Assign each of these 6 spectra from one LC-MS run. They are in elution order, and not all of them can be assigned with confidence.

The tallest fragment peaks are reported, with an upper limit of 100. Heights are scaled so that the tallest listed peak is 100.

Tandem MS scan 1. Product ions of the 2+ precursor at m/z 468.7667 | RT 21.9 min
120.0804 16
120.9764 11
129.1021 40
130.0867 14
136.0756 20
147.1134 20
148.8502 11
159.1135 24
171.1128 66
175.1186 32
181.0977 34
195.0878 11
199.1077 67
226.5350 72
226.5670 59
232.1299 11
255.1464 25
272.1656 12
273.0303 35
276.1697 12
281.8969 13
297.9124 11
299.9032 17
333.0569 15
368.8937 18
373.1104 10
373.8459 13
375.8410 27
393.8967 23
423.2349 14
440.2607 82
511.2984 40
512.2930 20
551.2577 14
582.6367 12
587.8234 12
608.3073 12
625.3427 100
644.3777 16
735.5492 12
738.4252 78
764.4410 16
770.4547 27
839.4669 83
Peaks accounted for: 175.1186 -> y1, 440.2607 -> y4, 511.2984 -> y5, 625.3427 -> y6, 738.4252 -> y7, 839.4669 -> y8, 199.1077 -> b2, 255.1464 -> y2-NH3, 423.2349 -> y4-NH3, 181.0977 -> b2-H2O, 171.1128 -> a2
Candidate: PTINAPAPR - 99%
Error: -0.0 ppm
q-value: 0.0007
Protein match: NADH:flavin oxidoreductase/NADH oxidase N-terminal domain-containing protein (FOMPIDRAFT_43421, S8EJL0)

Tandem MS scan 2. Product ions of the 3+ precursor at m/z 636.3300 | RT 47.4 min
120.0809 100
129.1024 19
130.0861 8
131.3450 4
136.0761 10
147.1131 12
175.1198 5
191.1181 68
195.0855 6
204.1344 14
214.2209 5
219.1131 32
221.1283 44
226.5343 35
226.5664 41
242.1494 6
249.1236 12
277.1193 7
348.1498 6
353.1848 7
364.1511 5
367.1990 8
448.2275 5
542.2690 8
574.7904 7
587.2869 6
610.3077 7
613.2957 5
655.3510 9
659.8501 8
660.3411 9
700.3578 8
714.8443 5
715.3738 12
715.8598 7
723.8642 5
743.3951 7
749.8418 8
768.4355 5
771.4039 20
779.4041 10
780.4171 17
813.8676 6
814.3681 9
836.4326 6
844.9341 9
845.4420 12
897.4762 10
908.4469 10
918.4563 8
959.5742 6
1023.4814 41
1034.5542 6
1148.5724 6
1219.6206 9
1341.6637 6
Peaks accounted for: 147.1131 -> y1, 204.1344 -> y2, 542.2690 -> y6, 655.3510 -> y7, 768.4355 -> y8, 897.4762 -> y9, 1034.5542 -> y10, 1148.5724 -> y11, 574.7904 -> y11^2+, 1219.6206 -> y12, 610.3077 -> y12^2+, 659.8501 -> y13^2+, 723.8642 -> y14^2+, 844.9341 -> y16^2+, 918.4563 -> y17^2+, 219.1131 -> b2, 348.1498 -> b3, 780.4171 -> b14^2+, 129.1024 -> y1-H2O, 130.0861 -> y1-NH3, 715.3738 -> y14-NH3^2+, 836.4326 -> y16-NH3^2+, 771.4039 -> b14-H2O^2+, 191.1181 -> a2, 195.0855 -> int. GH, 242.1494 -> int. LQ, 249.1236 -> int. FE-CO, 277.1193 -> int. FE, 120.0809 -> F immonium, 845.4420 -> y16^2+ 13C
Candidate: AFELQVANHELLGHGSGK - 99%
Error: -0.8 ppm
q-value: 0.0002

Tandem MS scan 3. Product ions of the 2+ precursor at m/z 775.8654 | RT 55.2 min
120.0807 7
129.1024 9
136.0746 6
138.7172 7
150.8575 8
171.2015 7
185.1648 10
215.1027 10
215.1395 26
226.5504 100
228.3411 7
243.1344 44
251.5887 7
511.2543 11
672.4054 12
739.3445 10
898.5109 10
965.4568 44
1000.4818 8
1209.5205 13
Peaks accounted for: 511.2543 -> y5, 965.4568 -> y9, 1209.5205 -> y11, 243.1344 -> b2, 129.1024 -> y1-H2O, 215.1395 -> a2, 215.1027 -> int. VD, 136.0746 -> Y immonium
Candidate: LEVDEPEDLGSYGK - 90%
Error: +0.9 ppm
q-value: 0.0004
Protein match: Eukaryotic translation initiation factor 3 subunit D (FOMPIDRAFT_97722, S8E0R4)

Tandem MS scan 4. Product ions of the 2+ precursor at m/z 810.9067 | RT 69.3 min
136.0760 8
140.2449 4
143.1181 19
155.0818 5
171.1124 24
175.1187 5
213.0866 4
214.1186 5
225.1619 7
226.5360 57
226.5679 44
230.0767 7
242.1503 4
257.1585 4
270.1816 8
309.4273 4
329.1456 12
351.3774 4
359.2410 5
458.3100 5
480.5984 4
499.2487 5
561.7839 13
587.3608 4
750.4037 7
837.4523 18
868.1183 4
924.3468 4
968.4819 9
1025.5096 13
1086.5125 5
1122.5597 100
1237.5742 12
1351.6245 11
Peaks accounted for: 175.1187 -> y1, 359.2410 -> y3, 458.3100 -> y4, 587.3608 -> y5, 750.4037 -> y6, 837.4523 -> y7, 968.4819 -> y8, 1025.5096 -> y9, 1122.5597 -> y10, 561.7839 -> y10^2+, 1237.5742 -> y11, 1351.6245 -> y12, 171.1124 -> b2, 270.1816 -> b3, 499.2487 -> b5, 143.1181 -> a2, 155.0818 -> int. PG, 213.0866 -> int. DP, 214.1186 -> int. VN, 230.0767 -> int. ND, 329.1456 -> int. VND, 136.0760 -> Y immonium
Candidate: GLVNDPGMSYEVLAR - 99%
Error: +0.7 ppm
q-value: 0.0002
Protein match: Uncharacterized protein (FOMPIDRAFT_124342, S8F960)

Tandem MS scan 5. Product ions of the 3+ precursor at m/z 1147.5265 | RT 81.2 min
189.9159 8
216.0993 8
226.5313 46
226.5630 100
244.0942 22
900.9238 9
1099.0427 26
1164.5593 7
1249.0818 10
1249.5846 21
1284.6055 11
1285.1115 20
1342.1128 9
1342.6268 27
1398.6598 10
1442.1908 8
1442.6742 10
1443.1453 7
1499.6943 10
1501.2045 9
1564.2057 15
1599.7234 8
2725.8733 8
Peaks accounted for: 900.9238 -> y14^2+, 1099.0427 -> y17^2+, 1249.0818 -> y20^2+, 1284.6055 -> y21^2+, 1342.1128 -> y22^2+, 1398.6598 -> y23^2+, 1442.1908 -> y24^2+, 1499.6943 -> y25^2+, 244.0942 -> b2, 216.0993 -> a2, 1249.5846 -> y20^2+ 13C, 1285.1115 -> y21^2+ 13C
Candidate: NEAGADSLDAGNEPWLNSDRDYTYQELLQR - 90%
Error: +0.7 ppm
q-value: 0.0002
Protein match: Translation initiation factor IF2/IF5 domain-containing protein (FOMPIDRAFT_1022555, S8FPQ8)

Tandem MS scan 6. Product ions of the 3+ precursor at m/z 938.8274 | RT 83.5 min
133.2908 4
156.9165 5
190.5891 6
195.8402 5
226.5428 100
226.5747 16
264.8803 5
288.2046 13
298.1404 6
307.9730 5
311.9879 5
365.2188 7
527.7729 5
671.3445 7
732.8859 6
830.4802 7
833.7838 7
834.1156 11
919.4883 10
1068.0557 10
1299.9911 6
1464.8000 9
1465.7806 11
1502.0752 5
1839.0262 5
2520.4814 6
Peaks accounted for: 288.2046 -> y2, 830.4802 -> y8, 1464.8000 -> y14, 732.8859 -> y14^2+, 919.4883 -> y17^2+, 1068.0557 -> y20^2+, 833.7838 -> y24^3+, 298.1404 -> b3-H2O, 365.2188 -> int. PPAV, 671.3445 -> int. PEAPLY, 834.1156 -> y24^3+ 13C
Candidate: EVSPPAVPEAPLYPASELHGIVGTDLR - 60%

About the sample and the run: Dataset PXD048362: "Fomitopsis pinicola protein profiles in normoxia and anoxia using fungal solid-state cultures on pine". The sample originates from Fomitopsis pinicola. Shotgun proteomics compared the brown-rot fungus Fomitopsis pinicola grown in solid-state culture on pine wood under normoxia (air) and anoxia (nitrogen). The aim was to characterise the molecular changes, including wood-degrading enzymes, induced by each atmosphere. Proteins were digested with trypsin. The data come from Orbitrap Exploris 480.